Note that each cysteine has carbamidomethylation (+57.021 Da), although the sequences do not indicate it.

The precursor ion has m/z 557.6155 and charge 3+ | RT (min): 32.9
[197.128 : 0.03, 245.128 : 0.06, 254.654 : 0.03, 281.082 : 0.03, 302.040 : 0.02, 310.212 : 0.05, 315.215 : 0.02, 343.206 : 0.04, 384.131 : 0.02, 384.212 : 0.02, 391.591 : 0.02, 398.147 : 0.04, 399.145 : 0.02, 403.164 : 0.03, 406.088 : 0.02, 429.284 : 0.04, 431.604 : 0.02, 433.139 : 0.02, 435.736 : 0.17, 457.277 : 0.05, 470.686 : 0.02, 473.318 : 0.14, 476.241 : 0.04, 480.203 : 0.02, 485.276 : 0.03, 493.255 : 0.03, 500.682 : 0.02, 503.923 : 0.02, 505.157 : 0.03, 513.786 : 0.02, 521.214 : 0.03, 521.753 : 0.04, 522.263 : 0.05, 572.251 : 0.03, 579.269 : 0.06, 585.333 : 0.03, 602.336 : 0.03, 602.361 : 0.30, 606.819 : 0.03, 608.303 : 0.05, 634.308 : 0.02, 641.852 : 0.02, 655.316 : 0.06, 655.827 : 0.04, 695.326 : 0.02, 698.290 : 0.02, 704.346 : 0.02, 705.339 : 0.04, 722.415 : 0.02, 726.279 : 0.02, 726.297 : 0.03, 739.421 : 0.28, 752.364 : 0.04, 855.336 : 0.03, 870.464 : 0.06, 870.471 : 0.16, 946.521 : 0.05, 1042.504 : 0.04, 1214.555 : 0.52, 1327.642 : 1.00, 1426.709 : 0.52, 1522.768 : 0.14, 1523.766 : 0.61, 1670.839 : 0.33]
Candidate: FPVLGDGDMHEIGKR
ID confidence: 99%
Alternative assignments: none close
PTMs: none
Chemical formula: C73H115N21O22S
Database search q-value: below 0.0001
Observed mass: 1669.825 Da
Annotation: 1327.642 [y12] | 1523.766 [y14] | 1426.709 [y13] | 1214.555 [y11] | 1670.839 [precursor] | 602.361 [y5] | 739.421 [y6] | 435.736 [y7++] | 473.318 [y4] | 245.128 [b2] | 655.316 [y12-H2O++] | 579.269 [y10++] | 870.464 [y7] | 457.277 [b4] | 310.212 [int PVL] | 705.339 [y13-NH3++] | 429.284 [a4] | 343.206 [y3-NH3] | 476.241 [y13+++] | 398.147 [int MHE] | 1042.504 [y9] | 521.753 [y9++] | 493.255 [y8++] | 197.128 [int PV] | 585.333 [y5-NH3] | 384.131 [int DMH]

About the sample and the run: organism=Caulobacter vibrioides NA1000. The sample: strain: NA1000; material: whole cells. Proteolysis was carried out with trypsin. The peptides were measured on timsTOF Pro.